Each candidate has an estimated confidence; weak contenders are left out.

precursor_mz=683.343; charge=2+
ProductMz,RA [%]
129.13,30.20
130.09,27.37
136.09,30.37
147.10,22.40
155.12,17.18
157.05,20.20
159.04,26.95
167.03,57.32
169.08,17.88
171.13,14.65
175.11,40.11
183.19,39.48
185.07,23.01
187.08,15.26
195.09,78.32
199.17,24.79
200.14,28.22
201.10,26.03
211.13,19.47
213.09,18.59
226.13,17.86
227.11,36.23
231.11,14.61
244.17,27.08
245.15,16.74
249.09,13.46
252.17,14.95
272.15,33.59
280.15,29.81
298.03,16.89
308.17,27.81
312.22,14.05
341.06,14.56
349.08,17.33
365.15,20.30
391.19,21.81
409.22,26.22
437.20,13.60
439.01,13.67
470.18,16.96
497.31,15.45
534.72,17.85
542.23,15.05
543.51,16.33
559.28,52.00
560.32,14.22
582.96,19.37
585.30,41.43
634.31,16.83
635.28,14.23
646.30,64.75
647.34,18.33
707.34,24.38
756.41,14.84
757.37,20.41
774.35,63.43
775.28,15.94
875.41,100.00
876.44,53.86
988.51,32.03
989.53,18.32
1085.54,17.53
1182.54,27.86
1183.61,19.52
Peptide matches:
1. LS(+79.97)PLTQSPLSSR - 99%
Intensity explained: 39%
From protein: Protein turtle homolog B (Igsf9b, E9PZ19)
Species: Mus musculus
Peak annotations: 157.05 (y1-H2O), 175.11 (y1), 183.19 (b2-H3PO4), 280.15 (b3-H3PO4), 349.08 (y3), 542.23 (y5-NH3), 543.51 (y10²⁺), 559.28 (y5), 560.32 (y5 13C), 634.31 (parent-H3PO4²⁺), 646.30 (y6), 647.34 (y6 13C), 757.37 (y7-NH3), 774.35 (y7), 775.28 (y7 13C), 875.41 (y8), 876.44 (y8 13C), 988.51 (y9), 989.53 (y9 13C), 1085.54 (y10)

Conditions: Sample source (organism): Mus musculus. MS used: Orbitrap Fusion Lumos. Expect fragment mass errors of up to 0.5 m/z.